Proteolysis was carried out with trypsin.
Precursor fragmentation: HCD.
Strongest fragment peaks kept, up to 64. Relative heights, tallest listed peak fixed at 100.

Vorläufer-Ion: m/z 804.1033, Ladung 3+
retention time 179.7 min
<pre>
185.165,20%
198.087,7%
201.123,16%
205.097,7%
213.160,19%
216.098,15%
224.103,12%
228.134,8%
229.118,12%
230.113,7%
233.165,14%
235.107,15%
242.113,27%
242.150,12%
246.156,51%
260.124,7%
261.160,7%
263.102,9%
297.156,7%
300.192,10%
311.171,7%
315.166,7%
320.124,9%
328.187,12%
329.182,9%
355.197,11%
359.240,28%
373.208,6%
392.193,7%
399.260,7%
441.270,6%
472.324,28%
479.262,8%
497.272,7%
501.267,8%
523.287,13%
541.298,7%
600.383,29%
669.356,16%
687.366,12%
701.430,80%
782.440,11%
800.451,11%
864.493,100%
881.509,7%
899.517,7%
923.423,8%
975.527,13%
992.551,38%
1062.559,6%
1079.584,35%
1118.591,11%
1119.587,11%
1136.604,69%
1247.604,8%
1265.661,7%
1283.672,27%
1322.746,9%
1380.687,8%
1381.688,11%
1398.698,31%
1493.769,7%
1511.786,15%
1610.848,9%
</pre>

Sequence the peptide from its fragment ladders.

The 3+ precursor at m/z 804.1033 corresponds to a neutral mass of 2409.288 Da.

From a start of water plus a proton (19.018), the y ions read from the C-terminal end:
y2 246.156: +227.138 = possibly A + R, or L/I + N, or Q + V (order not shown)
y3 359.240: +113.084 = L/I
y4 472.324: +113.084 = L/I
y5 600.383: +128.059 = Q
y6 701.430: +101.047 = T
y7 864.493: +163.063 = Y
y8 992.551: +128.058 = Q
y9 1079.584: +87.033 = S
y10 1136.604: +57.020 = G
y11 1283.672: +147.068 = F
y12 1398.698: +115.026 = D
y13 1511.786: +113.088 = L/I
y14 1610.848: +99.062 = V
The last y ion falls 799.45 short of MH+, which corresponds to an open gap

b series, N-terminal residue first, counted from a proton (1.007):
b ion 260.124: +259.117 = possibly C + R, or K + M, or M + Q (order not shown)
b ion 373.208: +113.084 = L/I
b ion 501.267: +128.059 = Q
b ion 687.366: +186.099 = possibly W, or S + V (order not shown)
b ion 800.451: +113.085 = L/I
b ion 899.517: +99.066 = V

Sequence with mass gaps: (259.117 Da)LQ(186.099 Da)LVLDFGSQYTQLL(227.138 Da). Read L as L or I.

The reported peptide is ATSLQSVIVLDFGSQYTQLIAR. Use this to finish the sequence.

Gap 259.117 -> ATS (259.117)
Gap 186.099 -> SV (186.100)
Gap 227.138 -> AR (227.138)
The whole peptide comes to 2409.290 Da, against 2409.288 measured.

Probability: 0.99
Assignments: 864.493 y7+ | 701.430 y6+ | 1136.604 y10+ | 246.156 y2+ | 992.551 y8+ | 1079.584 y9+ | 1398.698 y12+ | 600.383 y5+ | 472.324 y4+ | 359.240 y3+ | 242.113 b3-H2O+ | 1283.672 y11+ | 185.165 int VI-CO | 213.160 int VI | 201.123 int SL | 669.356 b7-H2O+ | 216.098 int QS | 235.107 int DF-CO | 1511.786 y13+ | 975.527 y8-NH3+ | 328.187 int VLD | 687.366 b7+ | 229.118 int LD | 242.150 int LQ | 1381.688 y12-H2O+ iso1 | 355.197 b4-H2O+ | 800.451 b8+ | 782.440 b8-H2O+ | 1119.587 y10-NH3+ | 1118.591 y10-H2O+ | 300.192 int SVI | 329.182 int SLQ | 320.124 int DFG | 263.102 int DF | 1610.848 y14+ | 501.267 b5+ | 1380.687 y12-H2O+ | 881.509 b9-H2O+ | 297.156 int QSV-H2O | 899.517 b9+ | 315.166 int QSV | 205.097 int FG | 311.171 int SLQ-H2O | 260.124 b3+ | 1265.661 y11-H2O+ | 230.113 int TQ | 399.260 int SVIV | 198.087 int QS-H2O | 1493.769 y13-H2O+ | 1062.559 y9-NH3+ | 373.208 b4+ | 441.270 int IVLD